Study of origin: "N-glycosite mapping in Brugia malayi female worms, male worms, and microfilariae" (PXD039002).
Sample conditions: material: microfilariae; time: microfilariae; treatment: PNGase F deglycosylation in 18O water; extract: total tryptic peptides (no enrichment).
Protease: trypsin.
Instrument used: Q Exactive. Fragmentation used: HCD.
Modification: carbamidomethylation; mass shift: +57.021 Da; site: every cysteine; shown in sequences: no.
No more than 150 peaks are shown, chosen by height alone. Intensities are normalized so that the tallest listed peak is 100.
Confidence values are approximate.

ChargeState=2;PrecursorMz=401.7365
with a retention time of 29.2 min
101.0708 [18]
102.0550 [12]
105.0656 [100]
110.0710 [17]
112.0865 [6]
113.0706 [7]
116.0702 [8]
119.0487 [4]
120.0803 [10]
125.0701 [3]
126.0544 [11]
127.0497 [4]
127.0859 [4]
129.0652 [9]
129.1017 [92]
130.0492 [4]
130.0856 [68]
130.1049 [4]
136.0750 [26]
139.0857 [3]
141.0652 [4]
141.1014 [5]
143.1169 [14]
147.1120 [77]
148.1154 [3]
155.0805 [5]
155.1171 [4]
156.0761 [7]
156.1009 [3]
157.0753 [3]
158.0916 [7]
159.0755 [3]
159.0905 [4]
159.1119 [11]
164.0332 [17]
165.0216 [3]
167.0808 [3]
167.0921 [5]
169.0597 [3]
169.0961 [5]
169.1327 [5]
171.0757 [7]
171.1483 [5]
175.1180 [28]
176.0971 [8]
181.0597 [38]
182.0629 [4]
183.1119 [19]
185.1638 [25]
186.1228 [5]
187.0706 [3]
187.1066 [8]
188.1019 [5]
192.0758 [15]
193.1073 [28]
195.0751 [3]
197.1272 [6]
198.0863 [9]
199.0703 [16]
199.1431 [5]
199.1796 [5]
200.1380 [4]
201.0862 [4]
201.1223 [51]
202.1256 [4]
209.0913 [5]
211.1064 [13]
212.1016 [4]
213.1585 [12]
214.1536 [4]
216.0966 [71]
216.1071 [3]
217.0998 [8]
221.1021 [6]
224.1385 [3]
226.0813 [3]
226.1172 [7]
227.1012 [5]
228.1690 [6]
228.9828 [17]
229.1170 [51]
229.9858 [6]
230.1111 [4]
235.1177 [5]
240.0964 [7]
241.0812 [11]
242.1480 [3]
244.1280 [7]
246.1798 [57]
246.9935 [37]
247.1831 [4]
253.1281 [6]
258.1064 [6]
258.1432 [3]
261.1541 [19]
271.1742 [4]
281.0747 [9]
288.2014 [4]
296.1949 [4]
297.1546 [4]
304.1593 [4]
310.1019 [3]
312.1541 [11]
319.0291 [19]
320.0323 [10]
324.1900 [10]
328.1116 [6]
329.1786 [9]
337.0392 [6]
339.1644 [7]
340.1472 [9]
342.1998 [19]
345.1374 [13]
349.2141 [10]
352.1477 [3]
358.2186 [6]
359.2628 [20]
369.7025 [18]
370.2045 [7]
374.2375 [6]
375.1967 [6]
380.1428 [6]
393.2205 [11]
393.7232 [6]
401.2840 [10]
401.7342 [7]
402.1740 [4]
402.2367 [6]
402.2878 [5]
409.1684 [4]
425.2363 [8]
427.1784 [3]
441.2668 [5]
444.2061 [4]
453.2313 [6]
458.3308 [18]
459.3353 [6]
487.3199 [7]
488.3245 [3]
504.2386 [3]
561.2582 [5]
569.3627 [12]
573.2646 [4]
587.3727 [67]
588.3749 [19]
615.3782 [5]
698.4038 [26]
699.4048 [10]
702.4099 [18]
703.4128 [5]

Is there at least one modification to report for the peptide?
No reportable modification.

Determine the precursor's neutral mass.
Applying (m/z − 1.00728) × 2 yields 801.458 Da.

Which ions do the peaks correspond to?
y1 +K 147.11
y2 +V 246.18
y3 +I 359.26
y4 +V 458.33
y5 +E 587.37
y6²⁺ +Q 358.22
b2 +SQ 216.10
b3 +E 345.14
b4 +V 444.21
y1-H2O 129.10
y1-NH3 130.09
y2-H2O 228.17
y5-H2O 569.36
y6-NH3 698.40
y6-H2O²⁺ 349.21
b2-H2O 198.09
b2-NH3 199.07
b3-NH3 328.11
b4-NH3 427.18
a2 188.10
parent-NH3²⁺ 393.22
parent²⁺ 401.73
EVI-H2O internal 324.19
EVI internal 342.20
EVIV internal 441.27
imm Q 101.07
imm E 102.06
y1-H2O isotope 130.10
y1 isotope 148.12
b2 isotope 217.10
y2 isotope 247.18
parent-NH3²⁺ isotope 393.72
parent²⁺ isotope 402.24
y4 isotope 459.34
y5 isotope 588.37
y6-NH3 isotope 699.40

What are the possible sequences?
{"SQEVIVK": 0.99}